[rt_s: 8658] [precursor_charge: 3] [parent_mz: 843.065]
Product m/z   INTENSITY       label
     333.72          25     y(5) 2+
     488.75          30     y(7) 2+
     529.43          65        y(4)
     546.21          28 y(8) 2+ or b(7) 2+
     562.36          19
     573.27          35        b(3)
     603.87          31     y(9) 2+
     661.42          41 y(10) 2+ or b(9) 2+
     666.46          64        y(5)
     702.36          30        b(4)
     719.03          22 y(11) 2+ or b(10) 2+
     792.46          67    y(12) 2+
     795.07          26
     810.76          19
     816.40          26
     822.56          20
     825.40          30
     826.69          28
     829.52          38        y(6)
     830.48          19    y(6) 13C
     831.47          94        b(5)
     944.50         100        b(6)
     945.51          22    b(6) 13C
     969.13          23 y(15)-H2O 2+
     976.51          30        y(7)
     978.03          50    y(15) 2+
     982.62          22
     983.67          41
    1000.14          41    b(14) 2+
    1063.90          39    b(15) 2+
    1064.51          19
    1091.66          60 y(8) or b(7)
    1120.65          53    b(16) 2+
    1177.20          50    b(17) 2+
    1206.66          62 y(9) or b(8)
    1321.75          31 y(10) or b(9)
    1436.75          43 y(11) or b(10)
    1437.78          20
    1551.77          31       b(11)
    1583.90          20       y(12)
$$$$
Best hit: (+229.16)-DLDEEIFDDDDFYHQLLR
Confidence: near certain, 99%
PTMs: a TMT 6/10/11-plex tag on the N-terminus | Elemental formula: C110[13C]4H164N25[15N]O39 | Matched intensity: 82% | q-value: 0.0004 | Source protein: Protein AATF (AATF, Q9NY61) | Protein positions: 452-469 | Measured neutral mass: 2526.173 Da | Residues whose order the peaks leave open: D1-D3, F7-D9

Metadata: The sample comes from Homo sapiens. Sample conditions: strain: SH-SY5Y; material: cell lysate; extract: streptavidin enrichment of probe-labelled proteins. Proteins were cut into peptides with trypsin. The spectra come from Orbitrap Fusion Lumos, and fragmentation was by CID. The fragment scans are low resolution (about ±0.5 m/z).